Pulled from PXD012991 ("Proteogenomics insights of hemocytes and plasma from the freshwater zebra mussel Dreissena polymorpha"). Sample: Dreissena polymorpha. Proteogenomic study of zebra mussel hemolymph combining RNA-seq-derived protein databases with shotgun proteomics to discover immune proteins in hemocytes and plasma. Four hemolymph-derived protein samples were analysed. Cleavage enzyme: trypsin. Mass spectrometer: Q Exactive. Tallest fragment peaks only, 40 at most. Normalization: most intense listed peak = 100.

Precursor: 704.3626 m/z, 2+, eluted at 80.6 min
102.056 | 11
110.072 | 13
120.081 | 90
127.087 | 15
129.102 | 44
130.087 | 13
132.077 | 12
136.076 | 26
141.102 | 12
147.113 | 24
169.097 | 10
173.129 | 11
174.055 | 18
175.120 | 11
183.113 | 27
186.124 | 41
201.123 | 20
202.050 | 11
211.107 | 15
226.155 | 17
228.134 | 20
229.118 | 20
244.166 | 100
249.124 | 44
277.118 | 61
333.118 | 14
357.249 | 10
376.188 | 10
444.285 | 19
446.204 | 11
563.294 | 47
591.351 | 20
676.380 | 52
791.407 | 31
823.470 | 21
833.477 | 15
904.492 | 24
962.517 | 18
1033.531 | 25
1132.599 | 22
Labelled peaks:
147.113	y1 +K
244.166	y2 +P
357.249	y3 +L
444.285	y4 +S
591.351	y5 +F
833.477	y7 +EL
962.517	y8 +E
228.134	b2 +IN
446.204	b3 +W[Dioxidation]
129.102	y1-H2O
130.087	y1-NH3
226.155	y2-H2O
211.107	b2-NH3
102.056	imm E
120.081	imm F
Best match: INW[Dioxidation]EELFSLPK
Posterior probability: 0.90
Precursor mass error: +1.8 ppm; Backbone bonds with an ion: 8 of 10; Protein: phosphoenolpyruvate carboxykinase (GTP) (DPMN_174514, A0A9D4E6I1); Residues: 593-603; Taxon: Dreissena polymorpha; Neutral mass: 1406.711 Da